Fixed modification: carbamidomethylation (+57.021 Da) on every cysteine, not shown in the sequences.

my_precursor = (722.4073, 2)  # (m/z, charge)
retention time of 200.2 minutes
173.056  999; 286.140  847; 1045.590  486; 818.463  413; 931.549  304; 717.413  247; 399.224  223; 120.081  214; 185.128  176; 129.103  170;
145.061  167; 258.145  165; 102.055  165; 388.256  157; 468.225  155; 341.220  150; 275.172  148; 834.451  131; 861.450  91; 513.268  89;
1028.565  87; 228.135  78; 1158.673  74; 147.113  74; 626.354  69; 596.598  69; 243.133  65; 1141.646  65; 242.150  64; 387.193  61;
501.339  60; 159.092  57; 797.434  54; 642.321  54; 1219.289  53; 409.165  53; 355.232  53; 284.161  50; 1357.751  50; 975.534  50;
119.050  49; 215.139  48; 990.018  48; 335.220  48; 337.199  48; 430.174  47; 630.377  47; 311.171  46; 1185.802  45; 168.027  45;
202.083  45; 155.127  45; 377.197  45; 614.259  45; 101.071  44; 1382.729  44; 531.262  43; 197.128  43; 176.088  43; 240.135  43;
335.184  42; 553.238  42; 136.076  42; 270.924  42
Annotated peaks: [(147.113, "y1 +K"), (275.172, "y2 +Q"), (388.256, "y3 +L"), (501.339, "y4 +L"), (630.377, "y5 +E"), (717.413, "y6 +S"), (818.463, "y7 +T"), (931.549, "y8 +L"), (1045.590, "y9 +N"), (1158.673, "y10 +L"), (173.056, "b1 +(carb)-E"), (286.140, "b2 +I"), (399.224, "b3 +L"), (513.268, "b4 +N"), (626.354, "b5 +L"), (129.103, "y1-H2O"), (1028.565, "y9-NH3"), (1141.646, "y10-NH3"), (145.061, "a1"), (258.145, "a2"), (197.128, "LT-H2O internal"), (215.139, "LT internal"), (228.135, "LN internal"), (242.150, "LQ internal"), (243.133, "EL internal"), (341.220, "ILN internal"), (355.232, "LLQ internal"), (101.071, "Q immonium"), (102.055, "E immonium")]
Call: (carb)-EILNLTSELLQK, 0.99
Protein match: Actin-histidine N-methyltransferase (SETD3, Q86TU7) | Residues: 24-35 | Taxon: Homo sapiens | Measured neutral mass: 1442.800 Da

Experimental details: The sample is from Homo sapiens. Experimental condition: material: cells; strain: 143B.TK- and its rho0 derivative (mixed); method: SILAC labelling, Q Exactive; silac mix: rho0 cells versus parental 143B.TK- cells. Enzyme used for proteolysis: trypsin. Fragmentation method: HCD.